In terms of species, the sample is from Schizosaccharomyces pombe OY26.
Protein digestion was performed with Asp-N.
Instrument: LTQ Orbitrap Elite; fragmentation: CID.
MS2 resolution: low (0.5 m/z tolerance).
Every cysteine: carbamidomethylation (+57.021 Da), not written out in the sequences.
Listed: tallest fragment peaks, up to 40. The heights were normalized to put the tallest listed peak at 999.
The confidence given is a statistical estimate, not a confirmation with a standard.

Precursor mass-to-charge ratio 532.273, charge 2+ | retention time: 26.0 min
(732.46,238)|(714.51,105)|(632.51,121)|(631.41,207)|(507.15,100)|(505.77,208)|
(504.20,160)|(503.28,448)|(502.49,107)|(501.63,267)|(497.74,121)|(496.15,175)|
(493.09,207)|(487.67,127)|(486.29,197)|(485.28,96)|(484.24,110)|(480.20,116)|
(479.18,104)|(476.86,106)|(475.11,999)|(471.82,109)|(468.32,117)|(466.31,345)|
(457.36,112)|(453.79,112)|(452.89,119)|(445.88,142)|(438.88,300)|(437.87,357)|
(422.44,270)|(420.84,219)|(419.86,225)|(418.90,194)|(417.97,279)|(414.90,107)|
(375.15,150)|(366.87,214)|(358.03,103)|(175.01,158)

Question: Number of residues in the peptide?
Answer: 9 amino acid residues.

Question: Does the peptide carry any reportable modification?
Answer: No reportable modification.

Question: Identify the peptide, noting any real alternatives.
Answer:
  DSETKQTVR - 99%

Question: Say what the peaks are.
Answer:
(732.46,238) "y6"|(714.51,105) "?"|(632.51,121) "?"|(631.41,207) "y5"|(507.15,100) "?"|(505.77,208) "?"|
(504.20,160) "y4 13C"|(503.28,448) "y4"|(502.49,107) "?"|(501.63,267) "?"|(497.74,121) "?"|(496.15,175) "?"|
(493.09,207) "?"|(487.67,127) "?"|(486.29,197) "y4-NH3"|(485.28,96) "?"|(484.24,110) "?"|(480.20,116) "?"|
(479.18,104) "?"|(476.86,106) "?"|(475.11,999) "y8^2"|(471.82,109) "?"|(468.32,117) "?"|(466.31,345) "?"|
(457.36,112) "?"|(453.79,112) "?"|(452.89,119) "?"|(445.88,142) "?"|(438.88,300) "?"|(437.87,357) "?"|
(422.44,270) "?"|(420.84,219) "?"|(419.86,225) "?"|(418.90,194) "?"|(417.97,279) "?"|(414.90,107) "?"|
(375.15,150) "y3"|(366.87,214) "y6^2"|(358.03,103) "?"|(175.01,158) "a2 or y1"

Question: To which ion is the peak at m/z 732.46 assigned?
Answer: m/z 732.46 is assigned as y6, that is, the last 6 residues (TKQTVR), charge 1+.

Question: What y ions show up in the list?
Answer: y3, y4, y5, y6 and y8.

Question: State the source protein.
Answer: Probable asparagine synthetase [glutamine-hydrolyzing] (asn1, P78753), residues 184 to 192.

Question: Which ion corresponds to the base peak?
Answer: m/z 475.11, ion y8^2, the last 8 residues (SETKQTVR), charge 2+.